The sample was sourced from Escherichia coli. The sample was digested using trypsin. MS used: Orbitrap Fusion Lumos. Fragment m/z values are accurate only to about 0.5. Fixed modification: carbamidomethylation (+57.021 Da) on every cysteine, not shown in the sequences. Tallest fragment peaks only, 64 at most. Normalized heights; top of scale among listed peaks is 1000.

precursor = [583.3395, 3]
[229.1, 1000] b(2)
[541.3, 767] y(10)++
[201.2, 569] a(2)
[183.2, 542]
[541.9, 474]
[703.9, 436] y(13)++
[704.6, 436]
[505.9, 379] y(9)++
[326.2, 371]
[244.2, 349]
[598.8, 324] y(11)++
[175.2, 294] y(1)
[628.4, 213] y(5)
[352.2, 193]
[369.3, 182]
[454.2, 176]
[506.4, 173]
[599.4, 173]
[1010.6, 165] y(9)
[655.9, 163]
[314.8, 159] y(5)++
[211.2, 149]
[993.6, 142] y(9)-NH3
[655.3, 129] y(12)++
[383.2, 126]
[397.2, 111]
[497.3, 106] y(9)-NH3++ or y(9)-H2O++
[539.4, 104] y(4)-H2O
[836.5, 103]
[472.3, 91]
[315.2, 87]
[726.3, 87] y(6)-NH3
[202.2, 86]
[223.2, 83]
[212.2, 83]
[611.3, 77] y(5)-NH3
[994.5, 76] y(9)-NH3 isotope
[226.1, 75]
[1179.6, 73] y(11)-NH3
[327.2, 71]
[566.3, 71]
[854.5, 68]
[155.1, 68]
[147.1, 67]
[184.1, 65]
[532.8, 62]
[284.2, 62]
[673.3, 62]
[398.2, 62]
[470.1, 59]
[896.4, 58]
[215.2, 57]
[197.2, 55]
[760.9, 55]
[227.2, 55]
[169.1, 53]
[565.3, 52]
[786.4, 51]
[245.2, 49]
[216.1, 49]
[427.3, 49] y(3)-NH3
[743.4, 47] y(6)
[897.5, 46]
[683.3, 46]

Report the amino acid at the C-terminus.
Arginine (R)

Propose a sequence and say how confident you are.
* VEIPIDAPGIDALLRR 99%